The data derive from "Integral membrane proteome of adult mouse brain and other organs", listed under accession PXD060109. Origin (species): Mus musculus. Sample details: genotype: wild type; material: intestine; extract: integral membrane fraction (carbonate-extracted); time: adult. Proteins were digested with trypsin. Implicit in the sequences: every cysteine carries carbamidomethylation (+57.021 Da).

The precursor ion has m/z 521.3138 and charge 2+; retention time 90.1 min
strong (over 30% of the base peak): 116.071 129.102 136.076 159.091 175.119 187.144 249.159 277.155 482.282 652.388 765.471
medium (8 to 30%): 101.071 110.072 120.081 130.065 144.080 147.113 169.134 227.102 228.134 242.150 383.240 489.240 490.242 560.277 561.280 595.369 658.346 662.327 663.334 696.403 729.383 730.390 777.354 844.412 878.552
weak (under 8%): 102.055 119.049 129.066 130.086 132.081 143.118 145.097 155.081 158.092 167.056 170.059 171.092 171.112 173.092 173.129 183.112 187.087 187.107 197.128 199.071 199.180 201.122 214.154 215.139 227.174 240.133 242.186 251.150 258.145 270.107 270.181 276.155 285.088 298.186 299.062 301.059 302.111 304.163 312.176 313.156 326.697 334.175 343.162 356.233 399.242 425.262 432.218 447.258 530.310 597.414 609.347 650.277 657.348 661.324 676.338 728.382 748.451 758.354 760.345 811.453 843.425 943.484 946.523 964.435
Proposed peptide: YLLGLGLHR (confidence 99%)
Elemental formula: C49H80N14O11; Monoisotopic mass: 1040.6131 Da; Precursor mass error: -0.1 ppm; Share of listed intensity explained: 48%; Bonds covered: 8 of 8; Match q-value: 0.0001; Source protein: Inositol 1,4,5-trisphosphate-gated calcium channel ITPR3 (Itpr3, P70227); Protein positions: 1841-1849; Order not fixed by the main ion series: none
Fragment ions: 175.12 y1, 312.18 y2, 425.26 y3, 482.28 y4, 595.37 y5, 298.19 y5 2+, 652.39 y6, 326.70 y6 2+, 765.47 y7, 383.24 y7 2+, 878.55 y8, 277.16 b2, 447.26 b4, 158.09 y1-NH3, 748.45 y7-NH3, 249.16 a2, 143.12 internal LG-CO, 171.11 internal LG, 199.18 internal LL-CO, 227.17 internal LL, 228.13 internal GLG, 251.15 internal LH, 110.07 H immonium, 136.08 Y immonium
Another precursor seems to contribute: IKLQIWDTAGQER (3+, m/z 519.95): 242.19 b2, 304.16 y2, 432.22 y3, 489.24 y4, 560.28 y5, 661.32 y6